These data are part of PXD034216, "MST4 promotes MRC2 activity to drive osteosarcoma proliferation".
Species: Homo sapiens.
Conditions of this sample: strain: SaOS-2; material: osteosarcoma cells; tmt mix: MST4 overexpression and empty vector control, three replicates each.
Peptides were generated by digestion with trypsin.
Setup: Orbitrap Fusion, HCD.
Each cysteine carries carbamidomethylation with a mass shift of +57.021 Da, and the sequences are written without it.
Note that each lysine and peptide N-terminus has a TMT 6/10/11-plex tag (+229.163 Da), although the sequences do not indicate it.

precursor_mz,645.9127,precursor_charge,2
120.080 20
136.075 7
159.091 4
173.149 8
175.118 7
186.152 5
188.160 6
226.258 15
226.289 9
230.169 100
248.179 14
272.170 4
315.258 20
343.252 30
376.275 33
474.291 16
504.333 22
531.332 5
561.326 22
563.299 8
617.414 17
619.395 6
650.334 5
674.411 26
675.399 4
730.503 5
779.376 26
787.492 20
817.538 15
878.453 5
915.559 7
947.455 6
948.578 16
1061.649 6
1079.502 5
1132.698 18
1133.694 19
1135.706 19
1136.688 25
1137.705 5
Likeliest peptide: LMSLIQK, probability 0.99
Molecular formula: C53[13C]8H109N11[15N]2O14S | Matched intensity: 57% | Cleavages seen: 6 of 6 | Protein: Xaa-Pro aminopeptidase 3 (XPNPEP3, Q9NQH7) | Taxon: Homo sapiens | Observed mass: 1289.811 Da | Order not shown by the fragments: none
Peak assignments: 376.275 y1, 504.333 y2, 617.414 y3, 730.503 y4, 817.538 y5, 948.578 y6, 343.252 b1, 474.291 b2, 561.326 b3, 674.411 b4, 787.492 b5, 915.559 b6, 315.258 a1, 230.169 cleaved tag